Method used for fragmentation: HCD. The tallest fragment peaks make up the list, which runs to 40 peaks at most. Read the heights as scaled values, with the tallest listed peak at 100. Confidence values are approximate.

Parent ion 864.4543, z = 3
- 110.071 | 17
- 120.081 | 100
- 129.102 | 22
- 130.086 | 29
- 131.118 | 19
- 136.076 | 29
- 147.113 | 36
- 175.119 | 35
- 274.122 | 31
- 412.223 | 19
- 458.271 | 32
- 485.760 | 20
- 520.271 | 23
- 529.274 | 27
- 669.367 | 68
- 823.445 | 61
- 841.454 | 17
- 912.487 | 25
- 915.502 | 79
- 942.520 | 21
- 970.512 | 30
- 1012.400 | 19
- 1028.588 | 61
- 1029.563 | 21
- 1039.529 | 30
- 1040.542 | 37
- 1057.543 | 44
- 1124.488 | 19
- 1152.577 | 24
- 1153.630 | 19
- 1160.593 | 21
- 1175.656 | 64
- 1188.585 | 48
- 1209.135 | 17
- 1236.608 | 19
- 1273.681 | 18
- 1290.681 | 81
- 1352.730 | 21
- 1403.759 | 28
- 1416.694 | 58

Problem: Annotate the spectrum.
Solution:
m/z 147.113: y1
m/z 915.502: y7
m/z 1028.588: y8
m/z 1175.656: y9
m/z 1290.681: y10
m/z 1403.759: y11
m/z 458.271: b4
m/z 669.367: b6
m/z 823.445: b8
m/z 412.223: b8^2
m/z 970.512: b9
m/z 485.760: b9^2
m/z 1057.543: b10
m/z 529.274: b10^2
m/z 1188.585: b11
m/z 1416.694: b13
m/z 129.102: y1-H2O
m/z 130.086: y1-NH3
m/z 1039.529: b10-H2O
m/z 520.271: b10-H2O^2
m/z 942.520: a9
m/z 1160.593: a11
m/z 120.081: imm(F)
m/z 1040.542: b10-H2O isotope

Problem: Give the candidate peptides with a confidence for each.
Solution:
#1 STIRPNPGFSMLDFLSERPWIK (very strong)

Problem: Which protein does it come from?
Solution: Adipocyte plasma membrane-associated protein (APMAP, Q9HDC9), residues 321 to 342.

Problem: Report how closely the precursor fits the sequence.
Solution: The mass error is +1.7 ppm, as the calculated m/z is 864.4528.

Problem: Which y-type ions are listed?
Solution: y1, y7, y8, y9, y10 and y11.